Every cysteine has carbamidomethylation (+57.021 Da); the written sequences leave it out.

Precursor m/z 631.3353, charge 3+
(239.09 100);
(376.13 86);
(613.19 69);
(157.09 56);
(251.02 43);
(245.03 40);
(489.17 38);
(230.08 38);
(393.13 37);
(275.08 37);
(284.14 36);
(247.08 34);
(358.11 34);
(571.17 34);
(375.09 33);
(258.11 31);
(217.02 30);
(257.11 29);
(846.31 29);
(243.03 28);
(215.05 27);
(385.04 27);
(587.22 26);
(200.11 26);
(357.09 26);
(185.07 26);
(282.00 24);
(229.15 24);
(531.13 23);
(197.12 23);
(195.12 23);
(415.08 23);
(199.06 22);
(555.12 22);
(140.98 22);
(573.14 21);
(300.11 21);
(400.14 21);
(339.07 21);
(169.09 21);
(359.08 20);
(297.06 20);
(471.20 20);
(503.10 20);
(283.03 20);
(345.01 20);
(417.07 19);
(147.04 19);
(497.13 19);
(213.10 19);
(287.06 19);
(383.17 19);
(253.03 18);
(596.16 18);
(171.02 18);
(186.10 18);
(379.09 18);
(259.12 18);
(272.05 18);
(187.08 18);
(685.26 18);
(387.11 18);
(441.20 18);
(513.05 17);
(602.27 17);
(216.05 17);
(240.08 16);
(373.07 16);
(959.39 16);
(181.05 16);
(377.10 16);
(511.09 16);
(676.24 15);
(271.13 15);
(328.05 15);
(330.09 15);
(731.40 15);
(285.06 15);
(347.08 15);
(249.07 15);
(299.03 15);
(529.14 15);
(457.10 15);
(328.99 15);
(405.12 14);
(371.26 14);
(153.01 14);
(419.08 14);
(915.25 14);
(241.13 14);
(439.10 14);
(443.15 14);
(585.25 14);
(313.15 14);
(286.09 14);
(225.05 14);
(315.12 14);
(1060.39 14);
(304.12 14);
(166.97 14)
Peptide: GVDGGGKNFTLDELITQK (confident)
PTMs: none
Chemical formula: C82H134N22O29
Monoisotopic mass: 1890.9687 Da
Error: +8.1 ppm
Matched intensity: 24%
Cleavages seen: 13 of 17
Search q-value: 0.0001
Source protein: Uncharacterized protein ORF127 (ORF127, F1D1F0)
Neutral mass: 1890.984 Da
Stretches of unproven order: G1-V2, F9-T10
Assigned peaks: 147.04 -> y1, 275.08 -> y2, 376.13 -> y3, 489.17 -> y4, 245.03 -> y4²⁺, 602.27 -> y5, 731.40 -> y6, 846.31 -> y7, 959.39 -> y8, 157.09 -> b2, 272.05 -> b3, 443.15 -> b6, 571.17 -> b7, 685.26 -> b8, 257.11 -> y2-H2O, 471.20 -> y4-H2O, 585.25 -> y5-NH3, 358.11 -> a5 or y3-H2O, 377.10 -> y3 isotope

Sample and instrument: Species listed for the study: Vibrio cholerae O1 biovar El Tor str. N16961 and Vibrio phage ICP1_2006_E. Recorded for this sample: strain: ICP1_2006_Dha_E deltaCRISPR deltacas2-3; material: purified ICP1 virions; genotype: PLE-negative host; treatment: infection with ICP1_2006_Dha_E deltaCRISPR deltacas2-3 at MOI 2.5. The protein sample was treated with trypsin for digestion. Spectra were acquired by HCD fragmentation; the instrument was Orbitrap Fusion Lumos. Fragment m/z values are accurate only to about 0.5.